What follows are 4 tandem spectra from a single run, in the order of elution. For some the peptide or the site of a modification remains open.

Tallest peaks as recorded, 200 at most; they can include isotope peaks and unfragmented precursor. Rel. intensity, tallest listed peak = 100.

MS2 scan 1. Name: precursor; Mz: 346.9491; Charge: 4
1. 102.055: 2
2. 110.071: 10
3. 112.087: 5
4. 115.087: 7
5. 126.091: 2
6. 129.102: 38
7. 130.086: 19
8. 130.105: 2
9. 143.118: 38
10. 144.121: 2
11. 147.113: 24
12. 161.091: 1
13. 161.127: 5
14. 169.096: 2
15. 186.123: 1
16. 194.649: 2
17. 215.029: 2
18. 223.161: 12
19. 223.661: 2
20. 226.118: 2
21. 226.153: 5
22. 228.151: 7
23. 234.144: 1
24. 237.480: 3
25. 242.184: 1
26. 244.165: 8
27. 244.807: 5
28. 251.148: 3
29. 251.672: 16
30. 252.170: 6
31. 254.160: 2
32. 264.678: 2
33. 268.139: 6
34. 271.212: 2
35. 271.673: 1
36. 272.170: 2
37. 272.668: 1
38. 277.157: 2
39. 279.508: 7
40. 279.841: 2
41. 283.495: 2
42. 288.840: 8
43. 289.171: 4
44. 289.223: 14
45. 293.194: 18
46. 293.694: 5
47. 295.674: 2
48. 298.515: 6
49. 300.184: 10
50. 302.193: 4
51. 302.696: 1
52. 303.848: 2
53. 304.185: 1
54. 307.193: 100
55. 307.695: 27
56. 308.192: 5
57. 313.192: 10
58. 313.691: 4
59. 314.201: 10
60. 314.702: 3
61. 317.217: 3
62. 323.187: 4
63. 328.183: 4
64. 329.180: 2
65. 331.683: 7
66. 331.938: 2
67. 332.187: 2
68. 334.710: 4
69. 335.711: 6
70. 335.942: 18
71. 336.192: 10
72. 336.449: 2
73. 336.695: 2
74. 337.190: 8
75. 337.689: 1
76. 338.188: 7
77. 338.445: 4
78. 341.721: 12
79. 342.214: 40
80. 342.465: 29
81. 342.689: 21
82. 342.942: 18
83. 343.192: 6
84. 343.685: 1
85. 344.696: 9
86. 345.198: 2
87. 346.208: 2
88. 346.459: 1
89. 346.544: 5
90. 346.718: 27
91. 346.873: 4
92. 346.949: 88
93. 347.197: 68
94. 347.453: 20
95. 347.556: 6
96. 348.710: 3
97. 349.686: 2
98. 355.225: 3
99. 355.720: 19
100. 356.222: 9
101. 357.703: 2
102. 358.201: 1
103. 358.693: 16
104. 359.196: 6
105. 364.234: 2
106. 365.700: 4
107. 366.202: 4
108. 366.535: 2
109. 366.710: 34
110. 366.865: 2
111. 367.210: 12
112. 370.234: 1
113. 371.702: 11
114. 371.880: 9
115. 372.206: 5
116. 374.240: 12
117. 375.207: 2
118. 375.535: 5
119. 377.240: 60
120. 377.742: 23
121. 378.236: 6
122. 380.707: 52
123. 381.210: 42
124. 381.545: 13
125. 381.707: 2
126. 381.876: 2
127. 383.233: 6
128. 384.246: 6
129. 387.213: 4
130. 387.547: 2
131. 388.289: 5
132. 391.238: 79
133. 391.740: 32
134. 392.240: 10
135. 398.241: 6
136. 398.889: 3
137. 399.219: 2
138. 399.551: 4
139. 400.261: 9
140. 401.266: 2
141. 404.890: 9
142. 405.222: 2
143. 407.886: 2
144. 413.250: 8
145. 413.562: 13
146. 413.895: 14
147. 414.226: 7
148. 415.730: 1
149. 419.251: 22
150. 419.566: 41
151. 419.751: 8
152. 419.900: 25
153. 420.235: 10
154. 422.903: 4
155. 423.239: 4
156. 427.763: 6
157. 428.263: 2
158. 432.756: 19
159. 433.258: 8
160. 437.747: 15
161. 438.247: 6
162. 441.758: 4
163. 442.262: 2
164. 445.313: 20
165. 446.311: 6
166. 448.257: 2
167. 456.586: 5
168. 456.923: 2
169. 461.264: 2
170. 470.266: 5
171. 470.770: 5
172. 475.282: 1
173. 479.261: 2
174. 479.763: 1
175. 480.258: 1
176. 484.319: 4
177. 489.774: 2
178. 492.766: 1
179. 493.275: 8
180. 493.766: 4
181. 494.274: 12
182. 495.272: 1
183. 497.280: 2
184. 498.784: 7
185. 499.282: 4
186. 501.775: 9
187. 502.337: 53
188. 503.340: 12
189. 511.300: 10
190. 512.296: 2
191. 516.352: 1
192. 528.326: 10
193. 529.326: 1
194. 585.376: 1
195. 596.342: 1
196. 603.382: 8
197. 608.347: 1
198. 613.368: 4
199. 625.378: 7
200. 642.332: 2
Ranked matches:
1. TSRRATSPQRPK	85%
Stretches of unproven order: T1-R4, A5-T6
Peak labels:
imm(R-17)	112.09
y1-18	129.10
y1-17	130.09
y1-18 M+1	130.11
y1	147.11
a2	161.09
y2-18	226.15
y2	244.17
b4^2+	251.15
y5^2+	313.19
y5^2+ M+1	313.69
b6-18^2+	328.18
b9^3+	329.18
b6^2+	337.19
b6^2+ M+1	337.69
precursor-17^4+	342.69
precursor-17^4+ M+1	342.94
precursor-17^4+ M+2	343.19
precursor^4+	346.95
precursor^4+ M+1	347.20
b7-18^2+	371.70
b7-18^2+ M+1	372.21
b7^2+	380.71
b7^2+ M+1	381.21
b11^3+	413.56
b11^3+ M+1	413.90
b11^3+ M+2	414.23
y4-17	511.30
y4	528.33
y4 M+1	529.33
y5-17	608.35
y5	625.38

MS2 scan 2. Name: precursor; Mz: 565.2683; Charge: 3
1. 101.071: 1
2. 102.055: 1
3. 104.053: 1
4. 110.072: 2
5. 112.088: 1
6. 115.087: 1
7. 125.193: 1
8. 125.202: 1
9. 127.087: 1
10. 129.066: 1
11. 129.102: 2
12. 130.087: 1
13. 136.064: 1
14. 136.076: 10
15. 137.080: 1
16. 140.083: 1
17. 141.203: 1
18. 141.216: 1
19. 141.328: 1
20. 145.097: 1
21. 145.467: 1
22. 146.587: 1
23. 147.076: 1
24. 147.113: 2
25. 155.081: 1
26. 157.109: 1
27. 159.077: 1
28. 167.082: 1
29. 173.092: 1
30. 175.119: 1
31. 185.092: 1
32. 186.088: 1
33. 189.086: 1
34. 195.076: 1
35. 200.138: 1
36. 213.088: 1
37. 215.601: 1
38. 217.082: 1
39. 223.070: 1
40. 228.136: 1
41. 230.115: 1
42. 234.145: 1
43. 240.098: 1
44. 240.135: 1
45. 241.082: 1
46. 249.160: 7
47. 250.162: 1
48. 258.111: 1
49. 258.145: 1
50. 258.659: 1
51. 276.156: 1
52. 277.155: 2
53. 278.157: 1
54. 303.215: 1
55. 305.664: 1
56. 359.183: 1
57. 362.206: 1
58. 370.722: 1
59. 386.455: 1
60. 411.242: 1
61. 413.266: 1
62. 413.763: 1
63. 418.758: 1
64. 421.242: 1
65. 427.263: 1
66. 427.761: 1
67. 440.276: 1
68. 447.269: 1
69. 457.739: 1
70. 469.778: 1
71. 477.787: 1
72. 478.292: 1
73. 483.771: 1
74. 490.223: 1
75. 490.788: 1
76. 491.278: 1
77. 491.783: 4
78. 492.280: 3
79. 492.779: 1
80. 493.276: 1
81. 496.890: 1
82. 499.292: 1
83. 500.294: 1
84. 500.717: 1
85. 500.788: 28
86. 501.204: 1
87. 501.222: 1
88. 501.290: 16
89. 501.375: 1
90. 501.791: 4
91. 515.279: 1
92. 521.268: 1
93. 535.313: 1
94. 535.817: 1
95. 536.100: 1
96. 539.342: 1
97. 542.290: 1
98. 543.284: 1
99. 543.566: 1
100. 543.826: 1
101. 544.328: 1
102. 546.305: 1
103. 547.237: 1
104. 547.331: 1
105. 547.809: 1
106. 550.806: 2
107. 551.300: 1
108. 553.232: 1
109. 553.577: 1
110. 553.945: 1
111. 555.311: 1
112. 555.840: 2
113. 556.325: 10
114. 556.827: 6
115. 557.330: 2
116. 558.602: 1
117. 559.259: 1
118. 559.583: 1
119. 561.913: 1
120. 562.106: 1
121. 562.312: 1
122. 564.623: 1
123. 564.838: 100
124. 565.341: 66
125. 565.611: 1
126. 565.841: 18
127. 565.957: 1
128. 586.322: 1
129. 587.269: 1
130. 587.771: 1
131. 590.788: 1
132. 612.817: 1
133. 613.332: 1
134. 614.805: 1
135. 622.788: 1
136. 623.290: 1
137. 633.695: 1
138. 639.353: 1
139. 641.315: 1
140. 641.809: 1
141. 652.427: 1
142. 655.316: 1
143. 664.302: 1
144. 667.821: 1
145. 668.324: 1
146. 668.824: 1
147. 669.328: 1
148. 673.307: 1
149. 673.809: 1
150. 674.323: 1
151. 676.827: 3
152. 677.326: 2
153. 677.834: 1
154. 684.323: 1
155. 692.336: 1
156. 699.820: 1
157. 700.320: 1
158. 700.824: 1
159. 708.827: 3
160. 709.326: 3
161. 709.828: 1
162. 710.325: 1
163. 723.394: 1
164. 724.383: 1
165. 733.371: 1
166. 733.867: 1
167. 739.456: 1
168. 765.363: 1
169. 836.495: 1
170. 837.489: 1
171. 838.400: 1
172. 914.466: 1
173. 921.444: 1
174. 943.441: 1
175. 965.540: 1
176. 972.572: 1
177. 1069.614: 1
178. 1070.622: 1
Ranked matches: unidentified

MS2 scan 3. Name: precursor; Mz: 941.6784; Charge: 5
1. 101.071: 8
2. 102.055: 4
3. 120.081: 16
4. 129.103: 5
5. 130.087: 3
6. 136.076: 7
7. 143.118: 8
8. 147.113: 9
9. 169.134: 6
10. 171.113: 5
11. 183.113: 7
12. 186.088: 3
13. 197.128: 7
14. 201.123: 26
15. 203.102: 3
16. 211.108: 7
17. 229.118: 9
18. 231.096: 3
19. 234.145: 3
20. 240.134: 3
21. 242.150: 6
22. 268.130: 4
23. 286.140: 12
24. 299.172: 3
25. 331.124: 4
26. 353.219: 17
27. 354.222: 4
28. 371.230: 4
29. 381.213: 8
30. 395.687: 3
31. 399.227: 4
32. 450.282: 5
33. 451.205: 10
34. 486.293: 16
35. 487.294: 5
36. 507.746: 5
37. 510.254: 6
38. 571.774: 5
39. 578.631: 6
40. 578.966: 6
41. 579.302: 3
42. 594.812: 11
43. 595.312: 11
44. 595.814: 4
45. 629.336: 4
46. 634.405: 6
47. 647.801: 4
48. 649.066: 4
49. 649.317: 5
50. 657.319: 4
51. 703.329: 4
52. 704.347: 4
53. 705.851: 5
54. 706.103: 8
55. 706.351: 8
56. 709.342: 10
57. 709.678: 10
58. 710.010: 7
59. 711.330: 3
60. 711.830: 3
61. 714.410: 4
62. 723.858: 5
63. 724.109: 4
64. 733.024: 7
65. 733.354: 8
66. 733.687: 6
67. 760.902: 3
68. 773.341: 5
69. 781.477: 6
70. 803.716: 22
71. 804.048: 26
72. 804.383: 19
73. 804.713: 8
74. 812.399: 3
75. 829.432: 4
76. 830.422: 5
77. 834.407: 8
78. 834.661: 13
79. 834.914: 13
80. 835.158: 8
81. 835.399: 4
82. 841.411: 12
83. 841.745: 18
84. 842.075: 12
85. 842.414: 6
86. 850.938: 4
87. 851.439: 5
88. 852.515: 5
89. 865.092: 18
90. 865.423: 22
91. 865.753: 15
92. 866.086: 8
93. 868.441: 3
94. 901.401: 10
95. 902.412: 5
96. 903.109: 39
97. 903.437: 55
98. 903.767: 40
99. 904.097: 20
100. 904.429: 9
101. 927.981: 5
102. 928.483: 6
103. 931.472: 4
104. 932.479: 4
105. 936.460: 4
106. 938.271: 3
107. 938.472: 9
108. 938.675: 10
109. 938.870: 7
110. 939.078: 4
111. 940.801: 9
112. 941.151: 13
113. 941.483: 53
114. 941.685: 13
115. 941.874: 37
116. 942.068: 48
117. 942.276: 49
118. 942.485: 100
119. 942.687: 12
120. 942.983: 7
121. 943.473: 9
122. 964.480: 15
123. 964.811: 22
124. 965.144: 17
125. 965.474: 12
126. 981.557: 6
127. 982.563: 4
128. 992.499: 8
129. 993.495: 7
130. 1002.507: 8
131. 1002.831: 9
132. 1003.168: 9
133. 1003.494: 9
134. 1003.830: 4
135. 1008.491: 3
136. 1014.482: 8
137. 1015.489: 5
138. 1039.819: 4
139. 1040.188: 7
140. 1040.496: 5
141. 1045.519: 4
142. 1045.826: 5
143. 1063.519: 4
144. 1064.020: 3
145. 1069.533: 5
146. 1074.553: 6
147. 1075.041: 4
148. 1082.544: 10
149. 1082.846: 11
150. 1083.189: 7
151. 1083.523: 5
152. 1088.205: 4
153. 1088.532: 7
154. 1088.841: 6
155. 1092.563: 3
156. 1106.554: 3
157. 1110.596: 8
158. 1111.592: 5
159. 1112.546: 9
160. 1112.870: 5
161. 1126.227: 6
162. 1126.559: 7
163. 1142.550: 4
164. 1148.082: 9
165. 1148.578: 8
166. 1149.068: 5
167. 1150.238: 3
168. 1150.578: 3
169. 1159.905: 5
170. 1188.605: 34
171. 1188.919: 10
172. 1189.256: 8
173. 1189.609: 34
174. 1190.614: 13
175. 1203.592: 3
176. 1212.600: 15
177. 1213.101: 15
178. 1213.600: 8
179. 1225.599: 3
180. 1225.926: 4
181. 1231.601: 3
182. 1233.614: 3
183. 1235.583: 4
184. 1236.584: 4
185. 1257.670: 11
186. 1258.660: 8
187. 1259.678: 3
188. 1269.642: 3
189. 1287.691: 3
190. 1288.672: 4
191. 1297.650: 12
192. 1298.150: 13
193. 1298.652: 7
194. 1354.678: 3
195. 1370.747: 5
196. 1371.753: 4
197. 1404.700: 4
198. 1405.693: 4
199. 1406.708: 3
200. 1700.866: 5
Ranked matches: unknown

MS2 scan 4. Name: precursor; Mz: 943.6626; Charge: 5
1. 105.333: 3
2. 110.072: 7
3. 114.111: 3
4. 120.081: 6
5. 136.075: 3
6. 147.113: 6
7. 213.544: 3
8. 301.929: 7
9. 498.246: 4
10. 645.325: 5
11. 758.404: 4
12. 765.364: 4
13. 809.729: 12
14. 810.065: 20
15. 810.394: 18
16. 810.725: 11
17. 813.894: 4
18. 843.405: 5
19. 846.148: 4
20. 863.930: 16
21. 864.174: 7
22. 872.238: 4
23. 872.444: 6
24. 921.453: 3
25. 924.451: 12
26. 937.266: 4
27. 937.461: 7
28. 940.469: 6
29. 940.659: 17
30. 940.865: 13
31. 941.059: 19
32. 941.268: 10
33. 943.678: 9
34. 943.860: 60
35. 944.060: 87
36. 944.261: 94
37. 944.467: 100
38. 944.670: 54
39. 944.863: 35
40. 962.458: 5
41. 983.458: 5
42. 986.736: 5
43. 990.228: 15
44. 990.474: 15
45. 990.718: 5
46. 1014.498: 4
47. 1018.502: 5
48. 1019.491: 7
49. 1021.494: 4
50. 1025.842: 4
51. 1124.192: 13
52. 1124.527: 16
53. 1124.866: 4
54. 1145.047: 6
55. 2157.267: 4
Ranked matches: unassigned

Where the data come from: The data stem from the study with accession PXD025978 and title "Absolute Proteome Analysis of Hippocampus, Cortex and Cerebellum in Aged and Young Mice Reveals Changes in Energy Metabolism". The sample is from Mus musculus. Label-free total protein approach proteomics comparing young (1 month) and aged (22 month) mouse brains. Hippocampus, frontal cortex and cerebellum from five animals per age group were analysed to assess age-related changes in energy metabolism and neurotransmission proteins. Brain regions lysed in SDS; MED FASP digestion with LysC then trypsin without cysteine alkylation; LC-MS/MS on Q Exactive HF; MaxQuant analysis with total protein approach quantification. The sample: strain: C57BL/10J; extract: SDS lysate, MED FASP LysC and trypsin digest. The digest was prepared with trypsin. Data were collected with HCD fragmentation on Q Exactive HF.